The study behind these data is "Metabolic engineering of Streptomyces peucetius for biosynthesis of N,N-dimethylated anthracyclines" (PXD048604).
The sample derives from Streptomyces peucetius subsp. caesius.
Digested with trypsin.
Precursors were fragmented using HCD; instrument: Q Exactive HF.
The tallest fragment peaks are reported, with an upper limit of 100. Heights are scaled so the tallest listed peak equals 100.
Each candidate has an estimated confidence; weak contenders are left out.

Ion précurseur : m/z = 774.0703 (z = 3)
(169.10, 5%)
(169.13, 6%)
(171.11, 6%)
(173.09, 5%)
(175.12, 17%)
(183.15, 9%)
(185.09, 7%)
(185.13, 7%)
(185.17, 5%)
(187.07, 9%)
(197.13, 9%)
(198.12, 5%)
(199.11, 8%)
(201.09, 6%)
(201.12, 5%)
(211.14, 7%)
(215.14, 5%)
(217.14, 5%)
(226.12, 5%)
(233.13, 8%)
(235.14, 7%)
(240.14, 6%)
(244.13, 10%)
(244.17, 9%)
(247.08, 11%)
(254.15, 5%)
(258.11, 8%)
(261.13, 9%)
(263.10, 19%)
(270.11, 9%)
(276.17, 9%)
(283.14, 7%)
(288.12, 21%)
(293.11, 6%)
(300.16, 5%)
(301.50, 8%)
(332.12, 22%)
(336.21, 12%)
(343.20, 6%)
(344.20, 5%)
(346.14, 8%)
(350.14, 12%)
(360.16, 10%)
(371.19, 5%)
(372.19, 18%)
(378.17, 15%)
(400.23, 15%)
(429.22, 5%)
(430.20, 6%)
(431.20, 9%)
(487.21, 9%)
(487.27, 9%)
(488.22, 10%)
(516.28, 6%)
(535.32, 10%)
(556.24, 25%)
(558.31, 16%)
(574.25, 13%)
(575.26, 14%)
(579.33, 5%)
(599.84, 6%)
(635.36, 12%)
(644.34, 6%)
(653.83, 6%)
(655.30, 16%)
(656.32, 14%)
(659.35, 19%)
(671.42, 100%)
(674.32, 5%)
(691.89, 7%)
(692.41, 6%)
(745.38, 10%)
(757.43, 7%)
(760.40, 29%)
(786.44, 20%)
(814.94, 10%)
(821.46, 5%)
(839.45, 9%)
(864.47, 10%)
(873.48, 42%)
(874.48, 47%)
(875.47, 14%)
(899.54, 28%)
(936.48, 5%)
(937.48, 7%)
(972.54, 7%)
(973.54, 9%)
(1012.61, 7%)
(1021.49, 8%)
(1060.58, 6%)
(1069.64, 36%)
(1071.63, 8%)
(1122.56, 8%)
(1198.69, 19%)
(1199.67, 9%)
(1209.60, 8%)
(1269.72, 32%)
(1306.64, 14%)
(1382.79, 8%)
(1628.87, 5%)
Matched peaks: {"175.12": "y1", "226.12": "b3-H2O", "244.13": "b3", "258.11": "internal AEG", "270.11": "internal TGE-H2O", "276.17": "y2", "283.14": "b4-H2O", "288.12": "internal TGE", "300.16": "internal EGI", "332.12": "internal GEY-H2O", "336.21": "y6++", "346.14": "internal VDM", "350.14": "internal GEY", "360.16": "internal DMI", "371.19": "internal IAEG", "378.17": "internal YVD", "430.20": "b5", "431.20": "internal DMIA", "535.32": "y10++", "575.26": "b6-H2O", "599.84": "y11++", "635.36": "y12++", "671.42": "y6", "674.32": "b7-H2O", "691.89": "y13++", "757.43": "y14++", "786.44": "y7", "814.94": "y15++", "864.47": "y16++", "899.54": "y8", "937.48": "y17-NH3++", "1012.61": "y9", "1069.64": "y10", "1198.69": "y11", "1269.72": "y12", "1382.79": "y13", "1628.87": "y15"}
Best match: AATGEYVDMIAEGIIDPAKVTR
How sure: secure, 99%
Elemental formula: C101H166N26O34S; Theoretical neutral mass: 2319.1780 Da; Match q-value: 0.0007; Species: Streptomyces peucetius; Order taken from the database: A1-T3, G4-E5, P17-V20